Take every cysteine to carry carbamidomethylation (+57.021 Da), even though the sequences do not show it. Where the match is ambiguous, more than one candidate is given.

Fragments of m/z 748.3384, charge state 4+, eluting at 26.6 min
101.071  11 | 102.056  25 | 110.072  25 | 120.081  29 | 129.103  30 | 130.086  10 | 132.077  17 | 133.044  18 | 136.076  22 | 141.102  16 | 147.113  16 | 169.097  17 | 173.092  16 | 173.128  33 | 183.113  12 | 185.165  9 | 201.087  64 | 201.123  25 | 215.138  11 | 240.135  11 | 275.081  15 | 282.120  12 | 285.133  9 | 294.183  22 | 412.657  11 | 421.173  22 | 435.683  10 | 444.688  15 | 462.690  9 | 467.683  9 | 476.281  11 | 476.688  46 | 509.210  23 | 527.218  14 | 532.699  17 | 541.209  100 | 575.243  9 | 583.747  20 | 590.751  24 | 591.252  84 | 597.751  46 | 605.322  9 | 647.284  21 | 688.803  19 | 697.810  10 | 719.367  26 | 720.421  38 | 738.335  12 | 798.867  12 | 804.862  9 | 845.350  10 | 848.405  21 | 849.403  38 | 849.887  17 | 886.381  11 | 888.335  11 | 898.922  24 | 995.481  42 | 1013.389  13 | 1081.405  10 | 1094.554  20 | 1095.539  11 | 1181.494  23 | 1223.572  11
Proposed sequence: GSHSHGM[Oxidation]GGQEIVTVNCEVFENENSKK (firm)
Precursor error: -1.7 ppm
Share of listed intensity explained: 57%
Bonds covered: 15 of 26
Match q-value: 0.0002
Protein: Fetuin B (fetub, A0A1S3KK24)
Location: 236-262
Organism: Salmo salar
Observed mass: 2989.324 Da
Fragment matches: {"y1": 147.113, "y4": 476.281, "y5": 605.322, "y6": 719.367, "y7": 848.405, "y8": 995.481, "y9": 1094.554, "y10": 1223.572, "y13 2+": 798.867, "y14 2+": 849.403, "y15 2+": 898.922, "b3": 282.120, "b9 2+": 412.657, "b10 2+": 476.688, "b11": 1081.405, "b11 2+": 541.209, "b12 2+": 597.751, "b13 2+": 647.284, "b14 2+": 697.810, "y1-H2O": 129.103, "y1-NH3": 130.086, "b10-H2O 2+": 467.683, "b11-NH3 2+": 532.699, "b14-H2O 2+": 688.803, "b15-H2O 2+": 738.335, "internal VT-CO": 173.128, "internal VT-H2O": 183.113, "internal VT": 201.123, "internal NC": 275.081, "Q immonium": 101.071, "E immonium": 102.056, "H immonium": 110.072, "F immonium": 120.081, "C(cam) immonium": 133.044}

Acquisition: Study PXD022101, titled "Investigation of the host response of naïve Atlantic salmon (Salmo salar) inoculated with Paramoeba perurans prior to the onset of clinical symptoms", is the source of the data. The sample material stems from Salmo salar. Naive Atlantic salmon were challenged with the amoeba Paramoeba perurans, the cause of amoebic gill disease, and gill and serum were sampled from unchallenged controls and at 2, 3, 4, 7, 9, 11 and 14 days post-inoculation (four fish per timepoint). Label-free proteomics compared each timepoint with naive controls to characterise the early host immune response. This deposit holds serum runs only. Recorded for this sample: material: blood serum. Proteolytic enzyme: trypsin. Spectra were recorded on Q Exactive using HCD fragmentation.